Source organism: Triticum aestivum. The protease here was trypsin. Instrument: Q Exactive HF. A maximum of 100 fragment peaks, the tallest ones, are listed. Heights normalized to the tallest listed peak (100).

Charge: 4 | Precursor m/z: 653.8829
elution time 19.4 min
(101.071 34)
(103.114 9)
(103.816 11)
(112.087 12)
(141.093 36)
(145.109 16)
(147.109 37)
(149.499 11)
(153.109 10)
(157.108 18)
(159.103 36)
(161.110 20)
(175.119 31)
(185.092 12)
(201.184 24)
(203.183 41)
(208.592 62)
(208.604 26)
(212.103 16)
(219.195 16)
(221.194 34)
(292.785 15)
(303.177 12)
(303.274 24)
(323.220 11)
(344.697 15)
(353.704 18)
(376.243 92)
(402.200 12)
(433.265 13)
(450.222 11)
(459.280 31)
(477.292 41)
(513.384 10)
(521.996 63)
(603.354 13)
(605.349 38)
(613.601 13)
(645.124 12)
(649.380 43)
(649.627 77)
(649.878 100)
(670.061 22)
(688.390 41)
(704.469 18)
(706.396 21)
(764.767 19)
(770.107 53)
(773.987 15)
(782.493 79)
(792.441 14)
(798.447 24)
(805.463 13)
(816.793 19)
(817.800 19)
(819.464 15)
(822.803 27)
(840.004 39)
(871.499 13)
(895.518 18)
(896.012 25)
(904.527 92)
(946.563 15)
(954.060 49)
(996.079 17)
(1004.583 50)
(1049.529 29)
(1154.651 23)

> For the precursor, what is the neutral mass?
2611.502 Da, from (m/z − 1.00728) × 4.

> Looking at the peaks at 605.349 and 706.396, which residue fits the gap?
With a residue mass of 101.048, threonine (T) matches the gap of 101.047.

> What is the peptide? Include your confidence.
(itraq8)-ATQTVEDSSK(itraq8)PRPK(itraq8)R
ID confidence: firm, 99%

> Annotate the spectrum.
175.119 → y1
704.469 → y3
782.493 → y8^2
521.996 → y8^3
840.004 → y9^2
904.527 → y10^2
603.354 → y10^3
954.060 → y11^2
1004.583 → y12^2
670.061 → y12^3
376.243 → b1
477.292 → b2
605.349 → b3
706.396 → b4
805.463 → b5
1049.529 → b7
157.108 → y1-18
773.987 → y8-17^2
895.518 → y10-18^2
896.012 → y10-17^2
996.079 → y12-17^2
459.280 → b2-18
688.390 → b4-18
649.380 → prec-18^4
649.627 → prec-17^4
871.499 → prec^3
101.071 → imm(Q)
112.087 → imm(R-17)
649.878 → prec-17^4 iso1

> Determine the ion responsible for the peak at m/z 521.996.
The m/z 521.996 peak is y8^3, meaning the last 8 residues (SSKPRPKR), charge 3+.

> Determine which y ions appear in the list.
y1, y3, y8, y9, y10, y11 and y12.